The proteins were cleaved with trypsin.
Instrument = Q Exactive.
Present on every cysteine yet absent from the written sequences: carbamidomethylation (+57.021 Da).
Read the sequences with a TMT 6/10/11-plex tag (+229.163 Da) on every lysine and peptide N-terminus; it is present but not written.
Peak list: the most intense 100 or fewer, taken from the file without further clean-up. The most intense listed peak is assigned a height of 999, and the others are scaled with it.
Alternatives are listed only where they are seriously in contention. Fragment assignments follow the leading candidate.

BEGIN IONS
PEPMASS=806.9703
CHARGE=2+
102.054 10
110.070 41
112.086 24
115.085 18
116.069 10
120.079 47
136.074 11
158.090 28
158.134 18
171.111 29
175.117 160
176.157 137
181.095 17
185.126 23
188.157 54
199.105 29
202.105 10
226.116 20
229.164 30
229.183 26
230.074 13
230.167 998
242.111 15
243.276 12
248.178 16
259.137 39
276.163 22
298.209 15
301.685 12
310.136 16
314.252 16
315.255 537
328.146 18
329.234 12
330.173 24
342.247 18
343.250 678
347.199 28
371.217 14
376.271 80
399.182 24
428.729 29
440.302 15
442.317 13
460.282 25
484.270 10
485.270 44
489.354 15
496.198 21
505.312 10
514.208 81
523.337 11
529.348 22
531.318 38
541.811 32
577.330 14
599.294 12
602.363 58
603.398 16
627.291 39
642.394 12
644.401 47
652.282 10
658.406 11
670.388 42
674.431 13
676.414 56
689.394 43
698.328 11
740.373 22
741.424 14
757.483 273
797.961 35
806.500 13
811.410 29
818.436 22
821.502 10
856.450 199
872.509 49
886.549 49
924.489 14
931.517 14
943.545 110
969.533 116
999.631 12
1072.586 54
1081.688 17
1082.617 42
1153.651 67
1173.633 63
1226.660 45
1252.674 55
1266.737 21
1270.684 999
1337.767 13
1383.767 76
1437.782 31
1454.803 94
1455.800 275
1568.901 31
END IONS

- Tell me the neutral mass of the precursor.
  Neutral mass = 2 × (m/z − 1.00728) = 1611.926 Da.

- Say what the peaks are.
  [(175.117, "y1"), (276.163, "y2"), (347.199, "y3"), (460.282, "y4"), (531.318, "y5"), (644.401, "y6"), (757.483, "y7"), (872.509, "y8"), (943.545, "y9"), (1072.586, "y10"), (1173.633, "y11"), (1270.684, "y12"), (343.250, "b1"), (440.302, "b2"), (670.388, "b4"), (741.424, "b5"), (856.450, "b6"), (969.533, "b7"), (1082.617, "b8"), (1153.651, "b9"), (1266.737, "b10"), (1337.767, "b11"), (158.090, "y1-NH3"), (259.137, "y2-NH3"), (330.173, "y3-NH3"), (1252.674, "y12-H2O"), (523.337, "b3-H2O"), (315.255, "a1"), (642.394, "a4"), (797.961, "parent-H2O++"), (171.111, "PT-CO internal"), (181.095, "PT-H2O internal"), (185.126, "IA internal"), (199.105, "PT internal"), (298.209, "IIA internal"), (310.136, "PTE-H2O internal"), (328.146, "PTE internal"), (399.182, "PTEA internal"), (514.208, "PTEAD internal"), (627.291, "PTEADI internal"), (102.054, "imm(E)"), (112.086, "imm(R-NH3)"), (230.167, "intact tag")]

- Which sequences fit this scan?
    LPTEADIIALATR	99%

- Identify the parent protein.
  DZF domain-containing protein (NEMVEDRAFT_v1g123730, A7SMG3), residues 75 to 87.

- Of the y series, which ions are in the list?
  y1, y2, y3, y4, y5, y6, y7, y8, y9, y10, y11 and y12.

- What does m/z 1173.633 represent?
  Ion: y11. m/z: 1173.633. Corresponds to the last 11 residues (TEADIIALATR), charge 1+.